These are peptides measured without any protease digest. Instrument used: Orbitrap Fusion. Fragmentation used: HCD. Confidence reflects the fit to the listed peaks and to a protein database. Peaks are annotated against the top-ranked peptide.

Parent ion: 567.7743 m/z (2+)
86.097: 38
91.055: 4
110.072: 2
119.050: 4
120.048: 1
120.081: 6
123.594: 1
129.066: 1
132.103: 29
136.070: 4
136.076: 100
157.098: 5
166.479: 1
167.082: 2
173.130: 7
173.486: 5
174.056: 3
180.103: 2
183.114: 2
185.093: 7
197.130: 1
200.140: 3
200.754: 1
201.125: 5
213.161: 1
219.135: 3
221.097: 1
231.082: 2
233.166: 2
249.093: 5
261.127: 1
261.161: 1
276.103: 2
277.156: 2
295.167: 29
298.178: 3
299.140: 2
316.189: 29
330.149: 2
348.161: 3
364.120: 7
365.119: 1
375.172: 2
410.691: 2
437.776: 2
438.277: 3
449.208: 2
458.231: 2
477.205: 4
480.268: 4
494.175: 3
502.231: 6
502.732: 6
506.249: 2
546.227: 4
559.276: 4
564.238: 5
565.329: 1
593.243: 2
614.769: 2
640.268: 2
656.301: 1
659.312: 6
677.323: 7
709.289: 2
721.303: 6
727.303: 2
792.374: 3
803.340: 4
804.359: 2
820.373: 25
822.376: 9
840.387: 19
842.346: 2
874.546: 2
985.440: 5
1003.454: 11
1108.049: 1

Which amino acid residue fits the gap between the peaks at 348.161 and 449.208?
That is a gap of 101.047, so it matches threonine (T) (residue mass 101.048).

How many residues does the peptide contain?
9 amino acid residues.

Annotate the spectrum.
m/z 132.103: y1
m/z 295.167: y2
m/z 458.231: y3
m/z 201.125: b2
m/z 348.161: b3
m/z 449.208: b4
m/z 564.238: b5
m/z 677.323: b6
m/z 840.387: b7
m/z 1003.454: b8
m/z 277.156: y2-H2O
m/z 183.114: b2-H2O
m/z 330.149: b3-H2O
m/z 546.227: b5-H2O
m/z 659.312: b6-H2O
m/z 822.376: b7-H2O
m/z 985.440: b8-H2O
m/z 173.130: a2
m/z 221.097: internal M[Oxidation]T-CO
m/z 231.082: internal M[Oxidation]T-H2O
m/z 249.093: internal M[Oxidation]T
m/z 261.127: internal IM[Oxidation]
m/z 364.120: internal M[Oxidation]TD
m/z 477.205: internal IM[Oxidation]TD
m/z 86.097: Imm-L/I
m/z 136.076: Imm-Y

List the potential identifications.
SIM[Oxidation]TDLYYL
How sure: confident

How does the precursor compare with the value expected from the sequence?
m/z (calc) = 567.7730; error = +2.3 ppm.

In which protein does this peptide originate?
Alpha-(1,6)-fucosyltransferase (FUT8, Q9BYC5), residues 162 to 170.